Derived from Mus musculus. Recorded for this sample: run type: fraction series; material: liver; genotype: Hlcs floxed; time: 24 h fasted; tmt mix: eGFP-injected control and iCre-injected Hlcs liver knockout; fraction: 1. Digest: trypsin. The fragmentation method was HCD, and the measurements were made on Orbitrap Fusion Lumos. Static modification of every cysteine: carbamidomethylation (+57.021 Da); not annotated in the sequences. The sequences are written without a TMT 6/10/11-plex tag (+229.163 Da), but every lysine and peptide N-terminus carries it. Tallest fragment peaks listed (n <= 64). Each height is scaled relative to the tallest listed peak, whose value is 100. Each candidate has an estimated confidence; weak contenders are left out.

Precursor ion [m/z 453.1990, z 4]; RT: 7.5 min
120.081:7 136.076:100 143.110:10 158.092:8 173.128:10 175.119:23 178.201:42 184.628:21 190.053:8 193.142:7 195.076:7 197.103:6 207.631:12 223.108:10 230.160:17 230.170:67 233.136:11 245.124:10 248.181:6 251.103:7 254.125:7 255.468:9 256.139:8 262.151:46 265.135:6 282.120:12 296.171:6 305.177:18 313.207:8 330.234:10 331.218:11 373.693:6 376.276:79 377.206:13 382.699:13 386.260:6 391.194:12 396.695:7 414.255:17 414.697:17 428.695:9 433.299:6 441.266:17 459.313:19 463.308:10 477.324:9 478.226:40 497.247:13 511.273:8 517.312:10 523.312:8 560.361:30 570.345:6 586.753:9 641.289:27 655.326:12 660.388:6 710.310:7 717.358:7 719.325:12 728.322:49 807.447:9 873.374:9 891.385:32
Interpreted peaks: Imm-Y = 136.076; y1-NH3 = 158.092; y1 = 175.119; whole tag = 230.170; y2-NH3 = 245.124; y2 = 262.151; int. GSH = 282.120; b1 = 377.206; y3 = 391.194; y4 = 478.226; y10 2+ = 586.753; y5 = 641.289; y6 = 728.322; y7-H2O = 873.374; y7 = 891.385
Plausible peptides: {"M(+15.99)M(+15.99)NGSHYSYSESR": "99%"}
Modified residues: oxidation on M1 and oxidation on M2
Elemental formula: C71[13C]4H113N20[15N]O27S2
Calculated monoisotopic mass: 1808.7661 Da
Error: +0.5 ppm
Backbone bonds with an ion: 9 of 12
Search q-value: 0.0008
Neutral mass: 1808.767 Da
Order not fixed by the main ion series: M2-N3, G4-H6